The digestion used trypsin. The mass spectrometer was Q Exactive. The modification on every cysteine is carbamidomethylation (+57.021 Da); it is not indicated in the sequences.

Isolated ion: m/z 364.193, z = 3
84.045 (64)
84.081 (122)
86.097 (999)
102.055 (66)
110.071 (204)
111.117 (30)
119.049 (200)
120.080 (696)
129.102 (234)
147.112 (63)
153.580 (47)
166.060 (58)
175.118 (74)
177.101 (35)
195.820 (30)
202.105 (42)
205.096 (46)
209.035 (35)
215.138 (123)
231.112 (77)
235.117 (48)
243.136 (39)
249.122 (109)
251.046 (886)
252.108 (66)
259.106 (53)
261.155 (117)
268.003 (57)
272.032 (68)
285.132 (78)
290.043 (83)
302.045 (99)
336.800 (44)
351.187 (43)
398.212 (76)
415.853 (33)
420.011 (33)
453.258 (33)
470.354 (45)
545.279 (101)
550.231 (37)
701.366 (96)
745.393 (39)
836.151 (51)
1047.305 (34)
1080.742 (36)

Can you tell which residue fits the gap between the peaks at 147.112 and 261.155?
Delta = 114.043; match: asparagine (N) (residue mass 114.043).

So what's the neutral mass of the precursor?
1089.557 Da. Working: subtract the proton mass 1.00728 from the m/z, then multiply by 3.

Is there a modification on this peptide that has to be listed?
The answer is no.

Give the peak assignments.
y1 +K = 147.112; y2 +N = 261.155; y3 +H = 398.212; y4 +F = 545.279; y6 +GV = 701.366; y6(2+) = 351.187; b2 +LE = 243.136; y1-18 = 129.102; a2 = 215.138; int. FG-28 = 177.101; int. FG = 205.096; int. HN = 252.108; int. FH = 285.132; E-18 immonium = 84.045; K-17 immonium = 84.081; L/I immonium = 86.097; E immonium = 102.055; H immonium = 110.071; F immonium = 120.080

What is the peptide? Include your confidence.
1) LEFGVFHNK [0.99]